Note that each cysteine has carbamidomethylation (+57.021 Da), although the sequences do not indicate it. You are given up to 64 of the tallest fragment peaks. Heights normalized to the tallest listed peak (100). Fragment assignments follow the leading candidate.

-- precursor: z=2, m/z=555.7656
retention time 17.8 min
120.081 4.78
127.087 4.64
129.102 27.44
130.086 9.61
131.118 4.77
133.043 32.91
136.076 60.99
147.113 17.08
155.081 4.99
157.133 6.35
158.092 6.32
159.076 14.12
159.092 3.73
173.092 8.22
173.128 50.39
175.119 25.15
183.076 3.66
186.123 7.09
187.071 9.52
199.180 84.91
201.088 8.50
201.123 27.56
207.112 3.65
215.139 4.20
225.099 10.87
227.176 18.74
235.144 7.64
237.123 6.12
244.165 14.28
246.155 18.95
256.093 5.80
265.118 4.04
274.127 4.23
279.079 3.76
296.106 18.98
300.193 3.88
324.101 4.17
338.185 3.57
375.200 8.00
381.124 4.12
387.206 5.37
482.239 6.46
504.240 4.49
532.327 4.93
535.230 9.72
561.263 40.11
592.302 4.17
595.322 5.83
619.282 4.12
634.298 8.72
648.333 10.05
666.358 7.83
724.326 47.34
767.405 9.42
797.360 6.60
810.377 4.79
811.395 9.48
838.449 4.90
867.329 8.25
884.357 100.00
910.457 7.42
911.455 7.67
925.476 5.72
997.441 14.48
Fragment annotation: 147.113 y1 +K, 535.230 y5, 634.298 y6 +V, 797.360 y7 +Y, 201.088 b2 +EA, 129.102 y1-H2O, 130.086 y1-NH3, 183.076 b2-H2O, 173.092 a2, 133.043 C(cam) immonium, 136.076 Y immonium
Interpretation: EALYVGCGNK
How sure: 0.90
Theoretical neutral mass: 1109.5175 Da
Cleavages seen: 5 of 9
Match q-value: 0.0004
Order not fixed by the main ion series: E1-A2, G6-N9

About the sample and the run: Enzyme: trypsin. Data were collected with HCD fragmentation on Q Exactive HF.